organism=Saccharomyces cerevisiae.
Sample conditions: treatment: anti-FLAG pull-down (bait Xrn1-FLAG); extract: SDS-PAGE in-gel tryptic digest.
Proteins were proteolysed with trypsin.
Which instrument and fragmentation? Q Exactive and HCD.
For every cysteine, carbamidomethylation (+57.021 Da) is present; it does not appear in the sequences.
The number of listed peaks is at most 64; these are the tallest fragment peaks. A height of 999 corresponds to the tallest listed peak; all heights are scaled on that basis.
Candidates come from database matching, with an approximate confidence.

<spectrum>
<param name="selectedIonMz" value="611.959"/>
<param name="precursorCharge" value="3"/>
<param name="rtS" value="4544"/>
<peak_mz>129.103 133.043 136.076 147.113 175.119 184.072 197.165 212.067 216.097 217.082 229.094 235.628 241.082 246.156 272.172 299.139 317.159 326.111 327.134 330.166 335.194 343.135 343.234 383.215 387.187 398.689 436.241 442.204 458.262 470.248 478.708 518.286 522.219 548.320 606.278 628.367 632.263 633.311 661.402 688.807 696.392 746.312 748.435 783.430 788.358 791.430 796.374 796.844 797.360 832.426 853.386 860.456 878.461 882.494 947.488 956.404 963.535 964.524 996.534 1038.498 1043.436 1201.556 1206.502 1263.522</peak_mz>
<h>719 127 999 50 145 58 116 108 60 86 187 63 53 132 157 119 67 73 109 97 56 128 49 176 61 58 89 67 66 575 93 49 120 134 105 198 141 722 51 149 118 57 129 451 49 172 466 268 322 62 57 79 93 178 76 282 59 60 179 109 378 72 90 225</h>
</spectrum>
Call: KITDLGYSCYYSHAR, probability 0.99
Formula: C81H120N22O25S
Intensity explained: 63%
Bond coverage: 14 of 14
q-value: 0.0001
Protein: ATP-dependent RNA helicase DHH1 (DHH1, P39517)
Interpreted peaks:
y1: 175.119
y2: 246.156
y3: 383.215
y4: 470.248
y4^2+: 235.628
y5: 633.311
y5^2+: 317.159
y6: 796.374
y6^2+: 398.689
y7: 956.404
y7^2+: 478.708
y8: 1043.436
y8^2+: 522.219
y9: 1206.502
y10: 1263.522
y10^2+: 632.263
y11^2+: 688.807
y13^2+: 796.844
y14^2+: 853.386
b3: 343.234
b4: 458.262
b6: 628.367
b7: 791.430
b8: 878.461
b9: 1038.498
b10: 1201.556
b8-H2O: 860.456
parent-NH3^3+: 606.278
TD internal: 217.082
YY-CO internal: 299.139
YY internal: 327.134
ITD internal: 330.166
TDLG internal: 387.187
imm(C(cam)): 133.043
imm(Y): 136.076
Another precursor seems to contribute: NNNVSFLTTSK (2+), giving y1 147.113, b2 229.094, y3 335.194, b3 343.135, y4 436.241, b4 442.204, y6 696.392, y7 783.430, y8 882.494, y9 996.534